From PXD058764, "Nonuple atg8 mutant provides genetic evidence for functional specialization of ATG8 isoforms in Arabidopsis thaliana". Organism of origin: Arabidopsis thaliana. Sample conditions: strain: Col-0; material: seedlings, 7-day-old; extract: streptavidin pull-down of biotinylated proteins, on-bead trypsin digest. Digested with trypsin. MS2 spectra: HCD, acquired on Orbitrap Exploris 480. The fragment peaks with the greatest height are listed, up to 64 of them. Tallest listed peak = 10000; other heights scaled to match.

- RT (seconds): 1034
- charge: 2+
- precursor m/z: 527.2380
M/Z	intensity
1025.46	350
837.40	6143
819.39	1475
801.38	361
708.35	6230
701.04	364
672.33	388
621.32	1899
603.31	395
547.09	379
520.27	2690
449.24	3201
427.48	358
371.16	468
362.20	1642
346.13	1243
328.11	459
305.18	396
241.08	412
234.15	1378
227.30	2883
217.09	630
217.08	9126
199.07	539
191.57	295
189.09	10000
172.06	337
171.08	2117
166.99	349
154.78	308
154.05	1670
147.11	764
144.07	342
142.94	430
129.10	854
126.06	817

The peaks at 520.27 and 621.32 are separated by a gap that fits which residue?
It works out to 101.05, which fits threonine (T) (residue mass 101.05).

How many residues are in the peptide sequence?
A total of 11 residues.

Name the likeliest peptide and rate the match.
SEESTASGASK, secure

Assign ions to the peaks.
y_1-H2O	129.10
y_1	147.11
a_2	189.09
b_2-H2O	199.07
b_2	217.08
y_2	234.15
y_3	305.18
b_3-H2O	328.11
b_3	346.13
y_4	362.20
y_5	449.24
y_6	520.27
y_7-H2O	603.31
y_7	621.32
y_8	708.35
y_9-H2O	819.39
y_9	837.40